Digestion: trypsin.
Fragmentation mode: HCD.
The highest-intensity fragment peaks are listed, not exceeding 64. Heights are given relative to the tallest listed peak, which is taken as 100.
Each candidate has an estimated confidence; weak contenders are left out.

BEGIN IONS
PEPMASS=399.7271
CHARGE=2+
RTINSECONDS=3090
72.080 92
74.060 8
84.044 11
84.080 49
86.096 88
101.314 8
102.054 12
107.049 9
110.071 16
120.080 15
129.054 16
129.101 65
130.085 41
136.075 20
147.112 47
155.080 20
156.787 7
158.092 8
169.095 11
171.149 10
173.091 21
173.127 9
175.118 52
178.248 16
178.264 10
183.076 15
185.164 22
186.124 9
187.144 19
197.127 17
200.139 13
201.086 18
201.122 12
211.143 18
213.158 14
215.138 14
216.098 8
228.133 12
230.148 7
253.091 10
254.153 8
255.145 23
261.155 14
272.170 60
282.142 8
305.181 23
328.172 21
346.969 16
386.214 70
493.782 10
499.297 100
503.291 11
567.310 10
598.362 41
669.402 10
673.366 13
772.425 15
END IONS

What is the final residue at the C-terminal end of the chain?
R, arginine.

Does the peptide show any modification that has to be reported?
No, none.

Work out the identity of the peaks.
175.118 (y1 +R), 272.170 (y2 +P), 386.214 (y3 +N), 499.297 (y4 +L), 598.362 (y5 +V), 669.402 (y6 +A), 201.086 (b2 +EA), 158.092 (y1-NH3), 255.145 (y2-NH3), 183.076 (b2-H2O), 282.142 (b3-H2O), 102.054 (a1), 173.091 (a2), 185.164 (internal VL-CO), 200.139 (internal LN-CO), 213.158 (internal VL), 228.133 (internal LN), 72.080 (imm(V)), 84.044 (imm(E-H2O)), 86.096 (imm(L/I))

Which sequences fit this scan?
EAVLNPR (confidence 99%)